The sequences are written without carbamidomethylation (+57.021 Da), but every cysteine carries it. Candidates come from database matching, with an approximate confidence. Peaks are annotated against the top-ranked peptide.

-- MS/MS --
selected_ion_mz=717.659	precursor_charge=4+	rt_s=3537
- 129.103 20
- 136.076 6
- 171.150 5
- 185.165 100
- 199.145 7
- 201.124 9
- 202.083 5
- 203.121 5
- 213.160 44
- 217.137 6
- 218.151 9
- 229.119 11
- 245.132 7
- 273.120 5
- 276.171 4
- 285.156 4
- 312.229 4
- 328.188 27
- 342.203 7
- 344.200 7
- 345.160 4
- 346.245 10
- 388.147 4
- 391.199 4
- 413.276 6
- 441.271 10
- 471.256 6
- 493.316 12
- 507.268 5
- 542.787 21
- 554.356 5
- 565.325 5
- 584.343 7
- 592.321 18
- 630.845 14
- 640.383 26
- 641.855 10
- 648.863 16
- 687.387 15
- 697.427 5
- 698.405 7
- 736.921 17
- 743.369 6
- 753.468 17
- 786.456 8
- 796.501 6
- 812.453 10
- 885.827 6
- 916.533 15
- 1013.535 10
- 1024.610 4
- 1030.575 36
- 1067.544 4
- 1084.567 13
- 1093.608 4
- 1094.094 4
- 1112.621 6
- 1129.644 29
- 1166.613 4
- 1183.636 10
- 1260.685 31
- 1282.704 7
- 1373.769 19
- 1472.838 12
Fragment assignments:
- y1-H2O, 129.103
- imm Y, 136.076
- internal-VV-CO, 171.150
- a2, 185.165
- internal-VV, 199.145
- y2-NH3, 201.124
- internal-SN, 202.083
- b2, 213.160
- internal-IM-CO, 217.137
- y2, 218.151
- internal-DL, 229.119
- internal-IM, 245.132
- internal-SNA, 273.120
- internal-FK, 276.171
- internal-NAV, 285.156
- internal-VVI, 312.229
- b3, 328.188
- internal-DLL, 342.203
- y8+++, 344.200
- internal-MVN, 345.160
- y3, 346.245
- internal-DSNA, 388.147
- internal-NYI, 391.199
- a4, 413.276
- b4, 441.271
- internal-KNLD, 471.256
- y4, 493.316
- b5, 554.356
- y9++, 565.325
- y10++, 630.845
- y5, 640.383
- b12++, 648.863
- y11++, 687.387
- b13++, 698.405
- y12++, 736.921
- y6, 753.468
- y13++, 786.456
- b7, 796.501
- y23+++, 885.827
- y7, 916.533
- b9, 1024.610
- y8, 1030.575
- y9-NH3, 1112.621
- y9, 1129.644
- y10, 1260.685
- y11, 1373.769
- y12, 1472.838
Leading candidate: IVDLLKNLDSNAVVIMVNYIFFKAK
Estimated probability: 0.99
Not ruled out: none close
Formula: C135H219N31O35S; Theoretical neutral mass: 2866.6031 Da; Source protein: Plasma serine protease inhibitor (SERPINA5, P05154); Organism: Homo sapiens; Residues whose order the peaks leave open: I1-V2, K6-N7, L8-D9, S10-A12, A24-K25

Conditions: Organism: Homo sapiens. Peptides were generated by digestion with trypsin. Fragmentation was done with HCD.